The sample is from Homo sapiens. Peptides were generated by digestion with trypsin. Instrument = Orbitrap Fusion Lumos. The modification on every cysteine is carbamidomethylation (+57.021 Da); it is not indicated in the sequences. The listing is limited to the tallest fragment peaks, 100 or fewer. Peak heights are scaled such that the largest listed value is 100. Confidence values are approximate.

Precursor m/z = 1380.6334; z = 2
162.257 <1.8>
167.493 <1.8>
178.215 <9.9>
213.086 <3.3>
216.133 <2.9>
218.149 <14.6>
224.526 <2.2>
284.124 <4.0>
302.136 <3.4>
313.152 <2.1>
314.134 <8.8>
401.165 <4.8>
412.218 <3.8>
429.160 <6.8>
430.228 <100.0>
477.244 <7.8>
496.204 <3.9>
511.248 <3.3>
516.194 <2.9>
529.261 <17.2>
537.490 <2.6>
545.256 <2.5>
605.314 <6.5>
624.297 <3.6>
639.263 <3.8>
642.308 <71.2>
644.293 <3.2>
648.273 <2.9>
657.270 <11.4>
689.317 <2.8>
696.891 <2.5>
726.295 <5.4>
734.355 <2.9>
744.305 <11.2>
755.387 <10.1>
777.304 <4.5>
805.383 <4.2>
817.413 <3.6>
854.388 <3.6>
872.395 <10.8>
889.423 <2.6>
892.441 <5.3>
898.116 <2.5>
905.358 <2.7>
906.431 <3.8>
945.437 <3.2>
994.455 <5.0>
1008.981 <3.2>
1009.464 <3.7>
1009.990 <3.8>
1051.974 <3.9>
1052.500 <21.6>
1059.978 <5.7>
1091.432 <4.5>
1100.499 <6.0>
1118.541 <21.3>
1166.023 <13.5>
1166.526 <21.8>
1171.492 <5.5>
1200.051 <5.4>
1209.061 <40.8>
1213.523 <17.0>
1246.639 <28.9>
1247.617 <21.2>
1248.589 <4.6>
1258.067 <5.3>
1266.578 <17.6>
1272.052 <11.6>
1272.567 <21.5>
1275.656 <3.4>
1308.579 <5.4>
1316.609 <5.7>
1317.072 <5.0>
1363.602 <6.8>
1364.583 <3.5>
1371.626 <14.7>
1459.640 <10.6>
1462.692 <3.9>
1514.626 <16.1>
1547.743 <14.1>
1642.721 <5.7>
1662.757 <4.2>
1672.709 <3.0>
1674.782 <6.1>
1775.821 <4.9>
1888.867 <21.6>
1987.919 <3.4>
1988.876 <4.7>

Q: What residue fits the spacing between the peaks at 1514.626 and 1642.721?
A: The separation is 128.095, consistent with lysine (K) at residue mass 128.095.

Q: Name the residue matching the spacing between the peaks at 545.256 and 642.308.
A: The peaks are 97.052 apart, matching proline (P) with residue mass 97.053.

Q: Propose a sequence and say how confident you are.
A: IDDPTDSKPEDWDKPEHIPDPDAK, probability 99%

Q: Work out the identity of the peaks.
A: internal DP (213.086) | internal SK (216.133) | y2 (218.149) | internal PDA (284.124) | internal DPT (314.134) | internal PTDS (401.165) | y4-H2O (412.218) | internal DDPT (429.160) | y4 (430.228) | internal PEHI (477.244) | internal PDPDA (496.204) | internal PTDSK (529.261) | y5 (545.256) | y6-H2O (624.297) | b6-H2O (639.263) | y6 (642.308) | b6 (657.270) | b7-H2O (726.295) | b7 (744.305) | y7 (755.387) | b8-H2O (854.388) | b8 (872.395) | y8 (892.441) | y17++ (1008.981) | y18++ (1052.500) | b18++ (1059.978) | y10 (1118.541) | b20++ (1166.023) | b20++ 13C (1166.526) | y21-H2O++ (1200.051) | y21++ (1209.061) | b11 (1213.523) | y11 (1246.639) | y22-NH3++ (1258.067) | y22++ (1266.578) | b22++ (1272.052) | precursor-H2O++ (1371.626) | b13 (1514.626) | y13 (1547.743) | b14 (1642.721) | y14 (1662.757) | y16 (1888.867)

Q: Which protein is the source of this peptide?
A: Calreticulin (CALR, P27797), residues 225 to 248.

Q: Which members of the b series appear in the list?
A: b6, b7, b8, b11, b13, b14, b18, b20 and b22.

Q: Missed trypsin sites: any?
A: No, none.

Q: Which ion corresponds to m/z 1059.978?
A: The peak at m/z 1059.978 is the ion b18++, which here means the first 18 residues (IDDPTDSKPEDWDKPEHI), charge 2+.